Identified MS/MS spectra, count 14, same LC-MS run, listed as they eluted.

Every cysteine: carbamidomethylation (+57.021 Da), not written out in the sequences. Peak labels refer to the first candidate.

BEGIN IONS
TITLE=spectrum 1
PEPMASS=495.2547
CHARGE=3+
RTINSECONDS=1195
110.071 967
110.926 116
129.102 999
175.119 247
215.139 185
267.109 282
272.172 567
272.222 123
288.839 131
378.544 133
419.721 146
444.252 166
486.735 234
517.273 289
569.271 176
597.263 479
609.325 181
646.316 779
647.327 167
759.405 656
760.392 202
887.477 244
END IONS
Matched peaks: 175.119 [y1 +R] | 517.273 [y4 +VNE] | 646.316 [y5 +E] | 759.405 [y6 +L] | 444.252 [y7(2+) +K] | 609.325 [y11(2+)] | 267.109 [b2 +HE] | 597.263 [b6] | 419.721 [b8(2+) +KL] | 569.271 [a6] | 110.071 [H immonium]
Likeliest peptide: HESSGVKLEVNER (confidence 99%)
Modifications: none | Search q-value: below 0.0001 | Protein match: Huntingtin-interacting protein 1-related protein (Hip1r, Q9JKY5) | Taxon: Mus musculus

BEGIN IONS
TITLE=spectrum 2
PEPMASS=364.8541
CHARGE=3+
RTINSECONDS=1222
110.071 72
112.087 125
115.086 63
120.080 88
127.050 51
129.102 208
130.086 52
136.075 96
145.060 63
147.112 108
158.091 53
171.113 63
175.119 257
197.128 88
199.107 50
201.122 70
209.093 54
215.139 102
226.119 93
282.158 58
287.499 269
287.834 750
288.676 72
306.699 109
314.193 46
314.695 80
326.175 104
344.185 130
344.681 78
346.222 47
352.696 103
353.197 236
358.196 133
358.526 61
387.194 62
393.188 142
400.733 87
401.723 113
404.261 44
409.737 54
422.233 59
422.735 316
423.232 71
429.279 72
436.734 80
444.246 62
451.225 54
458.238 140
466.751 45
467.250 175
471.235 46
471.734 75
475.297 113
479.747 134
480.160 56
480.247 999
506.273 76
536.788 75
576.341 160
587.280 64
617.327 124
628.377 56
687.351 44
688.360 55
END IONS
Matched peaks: 175.119 [y1 +R] | 393.188 [y3 +SM] | 506.273 [y4 +L] | 387.194 [b3 +RTE] | 458.238 [b4 +A] | 587.280 [b5 +E] | 158.091 [y1-17] | 344.681 [y6-18(2+)] | 112.087 [R-17 immonium]
Likeliest peptide: RTEAELSMR (confidence 90%)
Modifications: none | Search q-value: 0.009

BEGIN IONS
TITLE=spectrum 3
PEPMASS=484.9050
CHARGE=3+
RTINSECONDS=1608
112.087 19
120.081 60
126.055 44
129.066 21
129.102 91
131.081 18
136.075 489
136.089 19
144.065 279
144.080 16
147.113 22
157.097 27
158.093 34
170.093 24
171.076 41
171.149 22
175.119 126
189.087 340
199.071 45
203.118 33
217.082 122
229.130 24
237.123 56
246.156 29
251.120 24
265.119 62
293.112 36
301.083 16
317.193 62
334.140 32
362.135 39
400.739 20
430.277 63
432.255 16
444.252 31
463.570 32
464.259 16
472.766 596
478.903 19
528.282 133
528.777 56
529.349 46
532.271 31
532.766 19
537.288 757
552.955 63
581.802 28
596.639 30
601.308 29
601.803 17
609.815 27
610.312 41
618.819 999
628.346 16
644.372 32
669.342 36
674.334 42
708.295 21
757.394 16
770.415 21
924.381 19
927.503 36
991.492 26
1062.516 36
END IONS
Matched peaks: 175.119 [y1 +R] | 246.156 [y2 +A] | 317.193 [y3 +A] | 430.277 [y4 +L] | 529.349 [y5 +V] | 644.372 [y6 +D] | 400.739 [y7(2+) +R] | 444.252 [y8(2+) +S] | 472.766 [y9(2+) +G] | 537.288 [y10(2+) +E] | 618.819 [y11(2+) +Y] | 669.342 [y12(2+) +T] | 217.082 [b2 +DT] | 158.093 [y1-17] | 229.130 [y2-17] | 927.503 [y9-17] | 528.282 [y10-18(2+)] | 528.777 [y10-17(2+)] | 609.815 [y11-18(2+)] | 610.312 [y11-17(2+)] | 199.071 [b2-18] | 362.135 [b3-18] | 189.087 [a2] | 478.903 [prec-18(3+)] | 237.123 [internal TY-28] | 265.119 [internal TY] | 293.112 [internal YE] | 112.087 [R-17 immonium] | 136.075 [Y immonium]
Likeliest peptide: DTYEGSRDVLAAR (confidence 99%)
Modifications: none | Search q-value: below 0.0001 | Protein match: Reticulon-4 (Rtn4, Q99P72) | Taxon: Mus musculus

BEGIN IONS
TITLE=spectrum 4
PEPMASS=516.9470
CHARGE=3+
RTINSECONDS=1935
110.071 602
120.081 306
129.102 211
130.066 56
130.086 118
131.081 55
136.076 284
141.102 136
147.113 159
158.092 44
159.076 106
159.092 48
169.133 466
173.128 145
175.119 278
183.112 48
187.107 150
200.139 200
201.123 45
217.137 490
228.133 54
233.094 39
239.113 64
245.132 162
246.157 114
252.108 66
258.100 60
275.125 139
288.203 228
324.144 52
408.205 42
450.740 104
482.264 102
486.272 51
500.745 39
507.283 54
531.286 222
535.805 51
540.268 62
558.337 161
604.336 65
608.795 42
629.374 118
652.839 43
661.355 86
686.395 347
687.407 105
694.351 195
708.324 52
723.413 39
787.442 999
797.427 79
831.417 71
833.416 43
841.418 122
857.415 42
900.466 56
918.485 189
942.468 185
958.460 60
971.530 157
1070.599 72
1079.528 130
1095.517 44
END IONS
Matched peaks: 147.113 [y1 +K] | 971.530 [y8] | 486.272 [y8(2+)] | 1070.599 [y9 +V] | 535.805 [y9(2+)] | 604.336 [y10(2+) +H] | 661.355 [y11(2+) +N] | 228.133 [b2 +NL] | 129.102 [y1-18] | 130.086 [y1-17] | 652.839 [y11-17(2+)] | 200.139 [a2] | 110.071 [H immonium] | 120.081 [F immonium] | 136.076 [Y immonium]
Likeliest peptide: NLNHVSYGRLTFK (confidence 90%)
Modifications: none | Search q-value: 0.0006

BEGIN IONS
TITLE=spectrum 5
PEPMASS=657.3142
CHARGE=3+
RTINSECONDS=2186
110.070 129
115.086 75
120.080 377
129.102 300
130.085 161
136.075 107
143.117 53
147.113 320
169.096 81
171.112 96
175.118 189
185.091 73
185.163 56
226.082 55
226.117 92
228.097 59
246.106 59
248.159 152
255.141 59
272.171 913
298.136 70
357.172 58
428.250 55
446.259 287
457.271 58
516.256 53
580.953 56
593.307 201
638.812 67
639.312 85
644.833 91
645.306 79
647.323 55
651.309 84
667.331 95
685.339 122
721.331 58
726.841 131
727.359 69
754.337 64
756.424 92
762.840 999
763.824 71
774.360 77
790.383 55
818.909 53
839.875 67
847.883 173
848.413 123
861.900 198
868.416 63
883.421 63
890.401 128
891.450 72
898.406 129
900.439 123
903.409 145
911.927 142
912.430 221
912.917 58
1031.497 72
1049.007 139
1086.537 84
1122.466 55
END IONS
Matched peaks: 147.113 [y1 +K] | 248.159 [y2 +T] | 446.259 [y4 +PT] | 848.413 [y7 +MRD] | 818.909 [y13(2+)] | 883.421 [y14(2+) +E] | 911.927 [y15(2+) +G] | 762.840 [b12(2+)] | 861.900 [b14(2+) +PT] | 912.430 [b15(2+) +T] | 129.102 [y1-18] | 130.085 [y1-17] | 428.250 [y4-18] | 754.337 [b12-17(2+)] | 903.409 [b15-18(2+)] | 651.309 [prec-18(3+)] | 120.080 [F immonium]
Likeliest peptide: FGEIRECMVMRDPTTK (confidence 90%)
Modifications: only the fixed ones | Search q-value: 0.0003

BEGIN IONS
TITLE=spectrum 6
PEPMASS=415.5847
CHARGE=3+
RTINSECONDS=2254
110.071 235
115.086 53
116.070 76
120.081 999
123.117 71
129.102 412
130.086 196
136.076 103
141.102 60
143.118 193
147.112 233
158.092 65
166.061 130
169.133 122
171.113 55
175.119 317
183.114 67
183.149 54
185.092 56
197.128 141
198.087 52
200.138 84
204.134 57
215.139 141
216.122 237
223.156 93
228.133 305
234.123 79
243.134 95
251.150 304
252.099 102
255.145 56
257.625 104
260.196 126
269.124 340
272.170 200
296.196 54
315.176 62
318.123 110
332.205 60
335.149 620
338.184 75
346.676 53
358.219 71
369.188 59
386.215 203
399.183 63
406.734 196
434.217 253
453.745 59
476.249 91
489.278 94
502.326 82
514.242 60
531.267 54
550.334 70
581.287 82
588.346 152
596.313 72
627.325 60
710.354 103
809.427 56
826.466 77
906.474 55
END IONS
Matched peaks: 147.112 [y1 +K] | 260.196 [y2 +L] | 502.326 [y4 +LE] | 531.267 [b4] | 129.102 [y1-18] | 130.086 [y1-17] | 406.734 [y7-17(2+)] | 514.242 [b4-17] | 257.625 [b4-17(2+)] | 627.325 [b5-17]
Likeliest peptide: KRMDLVLELK (confidence 90%)
Modifications: none | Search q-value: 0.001

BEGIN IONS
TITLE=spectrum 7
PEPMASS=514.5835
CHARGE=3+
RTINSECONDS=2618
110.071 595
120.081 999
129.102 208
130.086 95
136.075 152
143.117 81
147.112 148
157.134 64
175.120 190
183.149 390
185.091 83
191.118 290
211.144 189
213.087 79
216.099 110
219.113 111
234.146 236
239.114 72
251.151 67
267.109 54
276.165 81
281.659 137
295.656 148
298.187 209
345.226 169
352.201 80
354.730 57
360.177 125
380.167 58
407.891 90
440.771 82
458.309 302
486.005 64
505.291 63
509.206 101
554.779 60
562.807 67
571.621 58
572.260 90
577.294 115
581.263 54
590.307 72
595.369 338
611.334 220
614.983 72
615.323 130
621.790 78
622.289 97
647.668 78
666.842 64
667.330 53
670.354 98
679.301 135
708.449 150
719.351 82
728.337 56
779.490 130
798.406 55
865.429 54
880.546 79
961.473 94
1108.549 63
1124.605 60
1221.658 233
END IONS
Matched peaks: 147.112 [y1 +K] | 234.146 [y2 +S] | 670.354 [y6] | 798.406 [y7 +Q] | 961.473 [y8 +Y] | 1108.549 [y9 +F] | 554.779 [y9(2+)] | 219.113 [b2 +FA] | 581.263 [b5 +TNF] | 129.102 [y1-18] | 130.086 [y1-17] | 191.118 [a2] | 110.071 [H immonium] | 120.081 [F immonium] | 136.075 [Y immonium]
Likeliest peptide: FATNFYQHLADSK (confidence 99%)
Modifications: none | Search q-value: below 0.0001 | Protein match: Antithrombin-III (Serpinc1, P32261) | Taxon: Mus musculus
Further peaks fit a co-eluting peptide: IPLANGHEPDETALHLAVR, 4+, precursor 514.03. Ions: 175.120 [y1] | 211.144 [b2] | 345.226 [y3] | 458.309 [y4] | 595.369 [y5] | 708.449 [y6] | 779.490 [y7] | 1124.605 [y10] | 1221.658 [y11]

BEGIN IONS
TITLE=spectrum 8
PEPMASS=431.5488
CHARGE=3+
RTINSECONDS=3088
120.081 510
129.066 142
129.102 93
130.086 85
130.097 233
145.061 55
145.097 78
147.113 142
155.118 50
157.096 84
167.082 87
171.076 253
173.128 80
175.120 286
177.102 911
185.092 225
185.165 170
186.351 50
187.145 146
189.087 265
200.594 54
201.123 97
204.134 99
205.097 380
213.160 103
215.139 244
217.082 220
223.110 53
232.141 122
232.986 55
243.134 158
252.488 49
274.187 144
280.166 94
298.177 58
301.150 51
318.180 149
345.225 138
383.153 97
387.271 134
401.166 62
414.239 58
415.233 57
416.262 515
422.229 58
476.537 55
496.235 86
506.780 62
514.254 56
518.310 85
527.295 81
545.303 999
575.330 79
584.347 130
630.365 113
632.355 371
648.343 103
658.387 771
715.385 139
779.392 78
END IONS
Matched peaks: 175.120 [y1 +R] | 274.187 [y2 +V] | 387.271 [y3 +I] | 518.310 [y4 +M] | 575.330 [y5 +G] | 632.355 [y6 +G] | 779.392 [y7 +M(ox)] | 217.082 [b2 +TD] | 401.166 [b4 +PS] | 514.254 [b5 +I] | 383.153 [b4-18] | 496.235 [b5-18] | 189.087 [a2]
Likeliest peptide: TDPSIM(ox)GGMIVR (confidence 99%)
Modifications: oxidation on M6 | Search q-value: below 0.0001 | Protein match: ATP synthase peripheral stalk subunit OSCP, mitochondrial (Atp5po, Q9DB20) | Taxon: Mus musculus

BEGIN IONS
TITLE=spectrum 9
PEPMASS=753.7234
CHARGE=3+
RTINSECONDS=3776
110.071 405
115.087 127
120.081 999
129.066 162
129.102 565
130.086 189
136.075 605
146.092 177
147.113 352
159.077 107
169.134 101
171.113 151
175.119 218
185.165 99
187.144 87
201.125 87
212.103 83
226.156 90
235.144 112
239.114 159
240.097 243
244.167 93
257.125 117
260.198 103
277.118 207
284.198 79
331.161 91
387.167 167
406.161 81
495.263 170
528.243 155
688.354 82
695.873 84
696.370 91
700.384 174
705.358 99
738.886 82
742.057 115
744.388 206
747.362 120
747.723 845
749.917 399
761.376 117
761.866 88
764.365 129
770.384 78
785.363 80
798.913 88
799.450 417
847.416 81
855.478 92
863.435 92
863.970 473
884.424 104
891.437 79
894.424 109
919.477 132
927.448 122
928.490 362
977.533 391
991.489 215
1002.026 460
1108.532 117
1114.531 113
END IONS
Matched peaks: 147.113 [y1 +K] | 260.198 [y2 +I] | 700.384 [y11(2+)] | 749.917 [y12(2+) +V] | 799.450 [y13(2+) +V] | 863.970 [y14(2+) +E] | 928.490 [y15(2+) +E] | 1002.026 [y16(2+) +F] | 257.125 [b2 +QQ] | 129.102 [y1-18] | 130.086 [y1-17] | 239.114 [b2-18] | 240.097 [b2-17] | 387.167 [b3-17] | 798.913 [b13-18(2+)] | 863.435 [b14-17(2+)] | 927.448 [b15-18(2+)] | 991.489 [b16-18(2+)] | 747.723 [prec-18(3+)] | 277.118 [internal FE] | 406.161 [internal FEE] | 120.081 [F immonium]
Likeliest peptide: QQFEEVVQELRVEQEQIK (confidence 90%)
Modifications: none | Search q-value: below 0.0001 | Protein match: Pleckstrin homology domain-containing family D member 1 (Plekhd1, B2RPU2) | Taxon: Mus musculus

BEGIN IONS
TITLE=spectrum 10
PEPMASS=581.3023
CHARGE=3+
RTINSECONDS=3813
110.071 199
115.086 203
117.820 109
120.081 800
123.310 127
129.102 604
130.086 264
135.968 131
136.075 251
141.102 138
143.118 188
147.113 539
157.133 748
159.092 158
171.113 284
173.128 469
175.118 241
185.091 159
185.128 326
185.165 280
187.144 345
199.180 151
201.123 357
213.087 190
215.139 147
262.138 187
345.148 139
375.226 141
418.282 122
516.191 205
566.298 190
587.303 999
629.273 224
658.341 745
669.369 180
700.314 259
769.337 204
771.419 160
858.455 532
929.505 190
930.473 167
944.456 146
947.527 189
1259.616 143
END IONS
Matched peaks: 147.113 [y1 +K] | 262.138 [y2 +D] | 375.226 [y3 +L] | 587.303 [y5 +PD] | 658.341 [y6 +A] | 771.419 [y7 +L] | 858.455 [y8 +S] | 185.128 [b2 +AL] | 700.314 [b7] | 129.102 [y1-18] | 130.086 [y1-17] | 157.133 [a2] | 173.128 [internal SL-28] | 185.091 [internal PS] | 201.123 [internal SL] | 213.087 [internal PD] | 516.191 [internal PSSED] | 629.273 [internal PSSEDL]
Likeliest peptide: ALPSSEDLASLAPDLDK (confidence 90%)
Modifications: none | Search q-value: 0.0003

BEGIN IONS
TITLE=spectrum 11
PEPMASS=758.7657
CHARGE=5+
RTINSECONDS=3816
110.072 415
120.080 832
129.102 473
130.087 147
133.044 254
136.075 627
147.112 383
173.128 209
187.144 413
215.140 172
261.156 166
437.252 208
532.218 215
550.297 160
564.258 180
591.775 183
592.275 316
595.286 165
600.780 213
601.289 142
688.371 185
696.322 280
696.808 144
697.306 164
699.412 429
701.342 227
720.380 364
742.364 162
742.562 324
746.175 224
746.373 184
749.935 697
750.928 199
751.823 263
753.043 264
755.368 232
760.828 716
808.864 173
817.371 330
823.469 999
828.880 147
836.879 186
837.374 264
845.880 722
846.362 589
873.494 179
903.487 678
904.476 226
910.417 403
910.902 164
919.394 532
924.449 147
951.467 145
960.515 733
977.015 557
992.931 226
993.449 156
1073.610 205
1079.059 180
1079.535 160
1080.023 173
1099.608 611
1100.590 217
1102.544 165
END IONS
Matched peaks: 147.112 [y1 +K] | 1099.608 [y9] | 699.412 [y12(2+) +GLK] | 749.935 [y13(2+) +T] | 823.469 [y14(2+) +F] | 903.487 [y15(2+) +C] | 977.015 [y16(2+) +F] | 1079.059 [y18(2+) +GM(ox)] | 532.218 [b9(2+)] | 696.808 [b12(2+) +ITD] | 760.828 [b13(2+) +Q] | 817.371 [b14(2+) +I] | 845.880 [b15(2+) +G] | 564.258 [b15(3+)] | 919.394 [b16(2+) +M(ox)] | 992.931 [b17(2+) +F] | 129.102 [y1-18] | 130.087 [y1-17] | 751.823 [b13-18(2+)] | 808.864 [b14-17(2+)] | 836.879 [b15-18(2+)] | 837.374 [b15-17(2+)] | 910.902 [b16-17(2+)] | 755.368 [prec-17(5+)] | 187.144 [internal IT-28] | 215.140 [internal IT] | 110.072 [H immonium] | 120.080 [F immonium] | 133.044 [C(cam) immonium] | 697.306 [b12(2+)+i]
Likeliest peptide: EGSSHNWQHITDQIGM(ox)FCFTGLKPEQVERLTK (confidence 90%)
Modifications: oxidation on M16 | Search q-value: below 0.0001 | Protein match: Aspartate aminotransferase, mitochondrial (Got2, P05202) | Taxon: Mus musculus

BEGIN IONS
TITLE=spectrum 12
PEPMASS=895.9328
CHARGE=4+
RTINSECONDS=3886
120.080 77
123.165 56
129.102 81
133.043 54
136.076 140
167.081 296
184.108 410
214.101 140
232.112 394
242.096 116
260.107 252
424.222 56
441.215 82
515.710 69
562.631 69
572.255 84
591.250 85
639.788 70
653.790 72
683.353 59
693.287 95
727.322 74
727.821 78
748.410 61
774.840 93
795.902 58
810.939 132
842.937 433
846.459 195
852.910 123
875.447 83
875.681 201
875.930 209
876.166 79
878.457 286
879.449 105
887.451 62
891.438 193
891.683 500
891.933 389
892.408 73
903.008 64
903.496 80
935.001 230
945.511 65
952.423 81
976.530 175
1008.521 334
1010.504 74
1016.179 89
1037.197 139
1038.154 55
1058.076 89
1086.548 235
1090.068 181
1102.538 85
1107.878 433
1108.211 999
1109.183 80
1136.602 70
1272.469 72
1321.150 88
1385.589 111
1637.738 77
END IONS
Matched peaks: 441.215 [y3 +FM(ox)K] | 1136.602 [y9] | 842.937 [y15(2+)] | 878.457 [y16(2+) +A] | 935.001 [y17(2+) +I] | 1090.068 [y19(2+) +YF] | 1037.197 [y26(3+)] | 1107.878 [y28(3+) +PD] | 260.107 [b2 +QM] | 129.102 [y1-18] | 810.939 [y15-64(2+)] | 846.459 [y16-64(2+)] | 903.008 [y17-64(2+)] | 242.096 [b2-18] | 952.423 [b8-17] | 1385.589 [b11-17] | 693.287 [b11-17(2+)] | 232.112 [a2] | 891.438 [prec-18(4+)] | 891.683 [prec-17(4+)] | 424.222 [internal LYF] | 120.080 [F immonium] | 133.043 [C(cam) immonium] | 136.076 [Y immonium] | 891.933 [prec-17(4+)+i] | 1108.211 [y28(3+)+i]
Likeliest peptide: QMPDNRVQCCLYFIAPSGHGLKPLDIEFM(ox)K (confidence 90%)
Modifications: oxidation on M29 | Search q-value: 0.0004

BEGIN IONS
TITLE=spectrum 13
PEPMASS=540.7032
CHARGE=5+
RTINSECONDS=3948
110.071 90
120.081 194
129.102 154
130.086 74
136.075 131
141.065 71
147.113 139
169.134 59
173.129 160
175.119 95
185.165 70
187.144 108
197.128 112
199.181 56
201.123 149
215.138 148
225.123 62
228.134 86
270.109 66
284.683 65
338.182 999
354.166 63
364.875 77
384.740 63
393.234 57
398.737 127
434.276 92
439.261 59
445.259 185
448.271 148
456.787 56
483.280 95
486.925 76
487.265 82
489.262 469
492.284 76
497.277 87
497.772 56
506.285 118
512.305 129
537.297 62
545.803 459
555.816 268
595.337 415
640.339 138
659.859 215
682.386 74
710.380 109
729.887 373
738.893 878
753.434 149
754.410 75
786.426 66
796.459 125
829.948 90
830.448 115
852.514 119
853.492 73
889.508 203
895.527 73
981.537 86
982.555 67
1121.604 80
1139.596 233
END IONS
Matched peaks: 175.119 [y1 +R] | 338.182 [y2 +Y] | 489.262 [y8(2+)] | 545.803 [y9(2+) +I] | 595.337 [y10(2+) +V] | 659.859 [y11(2+) +E] | 710.380 [y12(2+) +T] | 738.893 [y13(2+) +G] | 497.277 [b4] | 796.459 [b7 +VTV] | 398.737 [b7(2+)] | 895.527 [b8 +V] | 448.271 [b8(2+)] | 512.305 [b9(2+) +Q] | 555.816 [b10(2+) +S] | 537.297 [b15(3+)] | 729.887 [y13-18(2+)] | 786.426 [y14-18(2+)] | 829.948 [y15-18(2+)] | 439.261 [b8-18(2+)] | 682.386 [b13-18(2+)] | 169.134 [internal PV-28] | 173.129 [internal VT-28] | 187.144 [internal TL-28] | 197.128 [internal PV] | 201.123 [internal VT] | 215.138 [internal TL] | 228.134 [internal VQ] | 136.075 [Y immonium] | 830.448 [y15-18(2+)+i]
Likeliest peptide: RDKPVTVVQSIGTEVIGTLRPDYR (confidence 99%)
Modifications: none | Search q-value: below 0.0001

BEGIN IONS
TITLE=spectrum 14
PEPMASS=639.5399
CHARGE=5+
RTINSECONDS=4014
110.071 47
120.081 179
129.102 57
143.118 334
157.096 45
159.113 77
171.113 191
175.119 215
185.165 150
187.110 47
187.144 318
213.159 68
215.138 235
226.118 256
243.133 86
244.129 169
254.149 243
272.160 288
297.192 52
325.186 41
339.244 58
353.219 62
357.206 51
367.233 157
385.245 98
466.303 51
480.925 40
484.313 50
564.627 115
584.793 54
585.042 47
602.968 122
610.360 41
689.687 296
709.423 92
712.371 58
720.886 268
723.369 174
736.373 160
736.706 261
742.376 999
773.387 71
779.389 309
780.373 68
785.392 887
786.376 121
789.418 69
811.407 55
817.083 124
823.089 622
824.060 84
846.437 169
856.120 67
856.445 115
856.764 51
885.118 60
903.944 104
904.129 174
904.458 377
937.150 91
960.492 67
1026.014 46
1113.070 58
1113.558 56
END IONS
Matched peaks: 175.119 [y1 +R] | 789.418 [y6] | 720.886 [y12(2+)] | 480.925 [y12(3+)] | 846.437 [y14(2+) +NH] | 564.627 [y14(3+)] | 903.944 [y15(2+) +D] | 602.968 [y15(3+)] | 960.492 [y16(2+) +L] | 689.687 [y17(3+) +F] | 723.369 [y18(3+) +T] | 1113.070 [y19(2+) +G] | 742.376 [y19(3+)] | 785.392 [y20(3+) +E] | 823.089 [y21(3+) +L] | 885.118 [y23(3+) +SV] | 904.129 [y24(3+) +G] | 937.150 [y25(3+) +V] | 171.113 [b2 +GL] | 272.160 [b3 +T] | 385.245 [b4 +I] | 484.313 [b5 +V] | 712.371 [y12-17(2+)] | 254.149 [b3-18] | 367.233 [b4-18] | 466.303 [b5-18] | 610.360 [b7-18] | 709.423 [b8-18] | 143.118 [a2] | 129.102 [internal VG-28] | 157.096 [internal VG] | 185.165 [internal IV-28] | 187.144 [internal LT-28] | 213.159 [internal IV] | 215.138 [internal LT] | 226.118 [internal PQ] | 243.133 [internal LE] | 244.129 [internal VGS] | 110.071 [H immonium] | 120.081 [F immonium] | 904.458 [y24(3+)+i]
Likeliest peptide: GLTIVGSVLEGTFLDNHPQAQRAEESIRR (confidence 99%)
Modifications: none | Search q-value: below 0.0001 | Protein match: Solute carrier family 12 member 5 (Slc12a5, Q91V14) | Taxon: Mus musculus

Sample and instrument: The study covers Homo sapiens and Mus musculus. Mouse cerebellum lysed in 8 M urea, in-solution trypsin digestion, label-free nLC-ESI-MS/MS on Orbitrap Exploris 480; sacsin immunoprecipitation eluates from differentiated SH-SY5Y cells analysed on Q Exactive HF. The proteins had been digested by trypsin. Fragmentation technique: HCD.